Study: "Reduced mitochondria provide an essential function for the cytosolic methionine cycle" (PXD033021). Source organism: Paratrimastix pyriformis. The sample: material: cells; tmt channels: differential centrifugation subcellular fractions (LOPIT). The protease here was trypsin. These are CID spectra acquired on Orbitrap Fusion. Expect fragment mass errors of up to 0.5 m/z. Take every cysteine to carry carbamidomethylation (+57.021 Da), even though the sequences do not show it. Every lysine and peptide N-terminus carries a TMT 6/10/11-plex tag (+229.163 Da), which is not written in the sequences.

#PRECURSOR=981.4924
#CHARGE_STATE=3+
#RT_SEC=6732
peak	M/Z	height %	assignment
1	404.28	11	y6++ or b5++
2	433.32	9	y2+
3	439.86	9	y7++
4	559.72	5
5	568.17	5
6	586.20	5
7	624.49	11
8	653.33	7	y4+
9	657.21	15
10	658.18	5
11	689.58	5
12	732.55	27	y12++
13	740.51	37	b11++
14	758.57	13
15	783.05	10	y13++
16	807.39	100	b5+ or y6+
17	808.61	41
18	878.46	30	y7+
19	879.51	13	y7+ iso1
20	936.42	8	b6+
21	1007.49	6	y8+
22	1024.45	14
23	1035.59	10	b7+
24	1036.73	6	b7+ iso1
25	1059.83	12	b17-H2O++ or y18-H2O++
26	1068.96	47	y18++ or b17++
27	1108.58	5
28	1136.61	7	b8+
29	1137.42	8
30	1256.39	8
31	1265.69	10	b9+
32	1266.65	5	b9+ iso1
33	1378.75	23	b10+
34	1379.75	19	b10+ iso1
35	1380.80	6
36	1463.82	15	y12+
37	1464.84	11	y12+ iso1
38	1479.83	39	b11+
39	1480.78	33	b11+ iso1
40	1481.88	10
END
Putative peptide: EVYEGEVTELTPEETEAPGGYGK [0.99]
Modifications: only the fixed ones | Theoretical neutral mass: 2941.4486 Da | Error: +2.3 ppm | Intensity explained: 76% | From protein: DNA helicase (PAPYR_892, A0ABQ8UX00) | Protein positions: 1385-1407 | Species: Paratrimastix pyriformis | Order taken from the database: E1-E6, P12-T15, A17-G19, G20-Y21, G22-K23